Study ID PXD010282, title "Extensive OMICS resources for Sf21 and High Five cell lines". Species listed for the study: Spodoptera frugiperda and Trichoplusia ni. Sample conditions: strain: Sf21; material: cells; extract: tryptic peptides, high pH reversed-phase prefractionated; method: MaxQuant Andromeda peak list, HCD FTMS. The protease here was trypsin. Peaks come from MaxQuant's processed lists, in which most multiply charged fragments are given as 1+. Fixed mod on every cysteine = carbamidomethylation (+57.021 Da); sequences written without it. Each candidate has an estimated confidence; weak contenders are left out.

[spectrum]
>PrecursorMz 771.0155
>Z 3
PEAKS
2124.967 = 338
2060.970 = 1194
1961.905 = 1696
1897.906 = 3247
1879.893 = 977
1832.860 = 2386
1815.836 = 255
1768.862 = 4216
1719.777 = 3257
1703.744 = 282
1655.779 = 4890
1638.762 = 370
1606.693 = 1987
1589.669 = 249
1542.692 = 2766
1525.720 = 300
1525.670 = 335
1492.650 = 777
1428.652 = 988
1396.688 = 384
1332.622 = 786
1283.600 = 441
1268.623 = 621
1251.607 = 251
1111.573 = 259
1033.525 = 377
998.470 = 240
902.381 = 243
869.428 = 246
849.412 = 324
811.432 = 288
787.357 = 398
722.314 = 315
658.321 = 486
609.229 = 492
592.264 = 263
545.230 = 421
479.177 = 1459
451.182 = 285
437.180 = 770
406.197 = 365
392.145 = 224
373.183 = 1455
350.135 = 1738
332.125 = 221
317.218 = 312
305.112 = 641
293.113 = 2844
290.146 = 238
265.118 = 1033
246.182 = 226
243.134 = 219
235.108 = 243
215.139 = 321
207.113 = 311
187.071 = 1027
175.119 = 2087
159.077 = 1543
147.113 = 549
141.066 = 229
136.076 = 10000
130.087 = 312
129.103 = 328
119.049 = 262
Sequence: DAYEILNCPLRDELGDM[+15.9949]DR
Estimated confidence: very high
Monoisotopic mass: 2310.0256 Da
Precursor error: -0.4 ppm
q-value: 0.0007
Source protein: Nucleolar protein 11 (LOC118272354, A0A9R0EMV1)
Position in protein: 172-190
Organism: Spodoptera frugiperda
Observed mass: 2310.025 Da
Order not fixed by the main ion series: D1-A2, P9-E13, G15-D16
Ions assigned:
- imm Y, 136.076
- a2+, 159.077
- y1+, 175.119
- b2+, 187.071
- int AY-CO, 207.113
- int EI-CO, 215.139
- int AY, 235.108
- int EI, 243.134
- int YE-CO, 265.118
- y2+, 290.146
- int YE, 293.113
- b3-H2O+, 332.125
- b3+, 350.135
- y3-CH4SO+, 373.183
- int YEI, 406.197
- y3+, 437.180
- a4+, 451.182
- b4+, 479.177
- y5-CH4SO+, 545.230
- b5+, 592.264
- y5+, 609.229
- y6+, 722.314
- y7-CH4SO+, 787.357
- y8-CH4SO+, 902.381
- y11-CH4SO+, 1268.623
- y11+, 1332.622
- y12-CH4SO+, 1428.652
- y12+, 1492.650
- y13-CH4SO+, 1542.692
- y13-NH3+, 1589.669
- y13+, 1606.693
- y14-CH4SO+, 1655.779
- y14+, 1719.777
- y15-CH4SO+, 1768.862
- y15-NH3+, 1815.836
- y15+, 1832.860
- y16-CH4SO+, 1897.906
- y16+, 1961.905
- y17-CH4SO+, 2060.970
- y17+, 2124.967